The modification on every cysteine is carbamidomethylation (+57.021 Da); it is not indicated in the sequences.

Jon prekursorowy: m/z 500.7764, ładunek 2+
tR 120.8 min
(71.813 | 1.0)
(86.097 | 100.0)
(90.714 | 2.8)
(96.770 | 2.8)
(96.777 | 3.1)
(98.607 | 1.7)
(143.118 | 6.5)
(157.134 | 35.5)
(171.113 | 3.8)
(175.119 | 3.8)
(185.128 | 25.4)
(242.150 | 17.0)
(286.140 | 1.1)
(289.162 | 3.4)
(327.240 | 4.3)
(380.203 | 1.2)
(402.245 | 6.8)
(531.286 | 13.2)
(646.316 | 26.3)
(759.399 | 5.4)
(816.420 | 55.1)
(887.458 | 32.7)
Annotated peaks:
86.097  L/I immonium
143.118  internal-GL-CO
157.134  a2
171.113  internal-GL
175.119  y1
185.128  b2
242.150  b3
286.140  internal-GLD
289.162  y2
380.203  y6²⁺
402.245  y3
531.286  y4
646.316  y5
759.399  y6
816.420  y7
887.458  y8
Proposed sequence: IAGLDEINR (confident, 99%)
PTMs: none; Elemental formula: C42H73N13O15; Precursor error: +3.3 ppm; Matched intensity: 96%; Cleavages seen: 8 of 8; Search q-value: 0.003; Stretches of unproven order: none

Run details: Protease for the digest: trypsin. Instrument: Q Exactive; fragmentation: HCD.